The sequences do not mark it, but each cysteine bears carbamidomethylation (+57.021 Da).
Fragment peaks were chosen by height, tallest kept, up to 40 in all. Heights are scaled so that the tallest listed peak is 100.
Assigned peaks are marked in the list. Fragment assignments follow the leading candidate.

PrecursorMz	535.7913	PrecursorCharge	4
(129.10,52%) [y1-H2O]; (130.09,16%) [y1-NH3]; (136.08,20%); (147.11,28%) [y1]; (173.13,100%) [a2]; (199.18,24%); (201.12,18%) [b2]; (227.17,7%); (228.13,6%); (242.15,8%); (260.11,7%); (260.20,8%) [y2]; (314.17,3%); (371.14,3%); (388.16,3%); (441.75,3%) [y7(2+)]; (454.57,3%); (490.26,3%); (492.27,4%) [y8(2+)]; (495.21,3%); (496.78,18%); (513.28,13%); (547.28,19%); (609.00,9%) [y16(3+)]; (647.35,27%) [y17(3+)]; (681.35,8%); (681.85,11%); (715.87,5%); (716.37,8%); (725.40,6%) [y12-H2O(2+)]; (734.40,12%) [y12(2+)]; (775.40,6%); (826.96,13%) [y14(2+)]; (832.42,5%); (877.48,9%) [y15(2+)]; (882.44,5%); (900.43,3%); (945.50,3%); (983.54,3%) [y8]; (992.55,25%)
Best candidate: TVDATGKEIELTHRMPTLK
Assignment confidence: firm, 99%
Elemental formula: C92H158N26O30S
Theoretical neutral mass: 2139.1358 Da
Precursor error: +0.1 ppm
Bond coverage: 9 of 18
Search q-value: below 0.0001
Measured neutral mass: 2139.136 Da

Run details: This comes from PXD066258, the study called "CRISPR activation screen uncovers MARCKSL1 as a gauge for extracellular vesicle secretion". The material is from Homo sapiens. Proteolysis: trypsin. Ion dissociation was performed by HCD.